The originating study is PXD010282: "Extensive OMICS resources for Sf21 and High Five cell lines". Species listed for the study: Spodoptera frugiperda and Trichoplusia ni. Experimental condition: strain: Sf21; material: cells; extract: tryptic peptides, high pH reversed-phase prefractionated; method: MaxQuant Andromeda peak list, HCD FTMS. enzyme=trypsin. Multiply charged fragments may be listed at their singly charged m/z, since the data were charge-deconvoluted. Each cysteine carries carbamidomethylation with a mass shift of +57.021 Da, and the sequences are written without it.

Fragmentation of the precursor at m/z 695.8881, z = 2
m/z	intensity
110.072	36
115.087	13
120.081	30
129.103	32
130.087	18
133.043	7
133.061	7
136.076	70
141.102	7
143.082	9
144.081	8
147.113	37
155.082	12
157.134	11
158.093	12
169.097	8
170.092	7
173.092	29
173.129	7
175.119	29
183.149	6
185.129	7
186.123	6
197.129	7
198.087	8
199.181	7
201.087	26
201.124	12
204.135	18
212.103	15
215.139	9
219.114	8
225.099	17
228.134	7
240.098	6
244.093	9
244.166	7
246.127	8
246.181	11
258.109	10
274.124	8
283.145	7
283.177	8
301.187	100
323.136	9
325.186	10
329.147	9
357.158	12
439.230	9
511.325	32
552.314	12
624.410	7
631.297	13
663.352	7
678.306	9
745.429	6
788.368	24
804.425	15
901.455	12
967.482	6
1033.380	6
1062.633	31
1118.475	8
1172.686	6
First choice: AEQPNLNLPLPGK
Confidence: 0.99
Modifications: none
Chemical formula: C62H103N17O19
Bond coverage: 7 of 12
Order not fixed by the main ion series: A1-E2, P4-N7, P9-L10
Fragment annotation:
129.103  y(1)-H2O
130.087  y(1)-NH3
147.113  y(1)
173.092  a(2)
186.123  y(2)-H2O
201.087  b(2)
204.135  y(2)
283.177  y(3)-H2O
301.187  y(3)
325.186  PNL internal
329.147  b(3)
439.230  PNLN internal
511.325  y(5)
552.314  PNLNL internal
624.410  y(6)
1062.633  y(10)